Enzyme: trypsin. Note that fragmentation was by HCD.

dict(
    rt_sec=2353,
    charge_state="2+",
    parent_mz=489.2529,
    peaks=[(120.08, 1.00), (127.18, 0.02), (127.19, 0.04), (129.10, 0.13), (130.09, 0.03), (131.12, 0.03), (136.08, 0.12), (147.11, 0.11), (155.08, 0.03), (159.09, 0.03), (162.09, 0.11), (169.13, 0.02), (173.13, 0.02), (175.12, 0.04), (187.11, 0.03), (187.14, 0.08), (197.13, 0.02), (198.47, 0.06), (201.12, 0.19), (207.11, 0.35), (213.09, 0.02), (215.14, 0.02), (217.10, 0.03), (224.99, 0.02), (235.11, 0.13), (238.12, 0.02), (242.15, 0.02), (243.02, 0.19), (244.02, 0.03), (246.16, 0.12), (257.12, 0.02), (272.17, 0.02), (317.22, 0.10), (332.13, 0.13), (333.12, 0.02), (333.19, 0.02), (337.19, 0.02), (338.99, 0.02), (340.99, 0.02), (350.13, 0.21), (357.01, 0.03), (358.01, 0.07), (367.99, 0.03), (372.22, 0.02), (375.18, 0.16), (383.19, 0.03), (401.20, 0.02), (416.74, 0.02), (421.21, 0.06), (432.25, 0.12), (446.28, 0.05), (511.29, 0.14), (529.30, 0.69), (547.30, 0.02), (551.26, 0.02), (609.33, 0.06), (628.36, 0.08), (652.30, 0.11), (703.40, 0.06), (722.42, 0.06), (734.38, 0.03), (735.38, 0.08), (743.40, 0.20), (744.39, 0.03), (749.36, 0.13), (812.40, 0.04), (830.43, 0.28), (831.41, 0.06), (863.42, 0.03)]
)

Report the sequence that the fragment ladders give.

The precursor ion (m/z 489.2529, charge 2+) has a neutral mass of 976.491 Da.

Take water plus a proton (19.018) as the start and read the y series from the C-terminus:
y1 147.11: +128.09 = K
y3 317.22: +170.11 = a gap that could be A + V, or G + L/I
y4 432.25: +115.03 = perhaps D
y5 529.30: +97.05 = P
y6 628.36: +99.06 = V
y7 743.40: +115.04 = D
y8 830.43: +87.03 = S
Last y ion to whole peptide (MH+): 147.07 = F

b ladder, read from the N-terminal end, beginning with a proton (1.007):
b2 235.11: +234.10 = a gap that could be A + Y, or F + S, or H + P
b3 350.13: +115.02 = D

Partial sequence: FSDVP<115.03><170.11>K.

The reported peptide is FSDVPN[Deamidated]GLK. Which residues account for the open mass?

Gap 115.03 -> N[Deamidated] (115.027)
Gap 170.11 -> GL (170.106)
Whole peptide: calculated 976.487 Da, measured 976.491.

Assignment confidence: very strong
Peak identities:
y1: 147.11
y3: 317.22
y4: 432.25
y5: 529.30
y6: 628.36
y7: 743.40
y8: 830.43
b2: 235.11
b3: 350.13
y1-H2O: 129.10
y1-NH3: 130.09
b2-H2O: 217.10
b3-H2O: 332.13
a2: 207.11
VP-CO internal: 169.13
VP internal: 197.13
PN[Deamidated] internal: 213.09
PN[Deamidated]GL internal: 383.19
immonium F: 120.08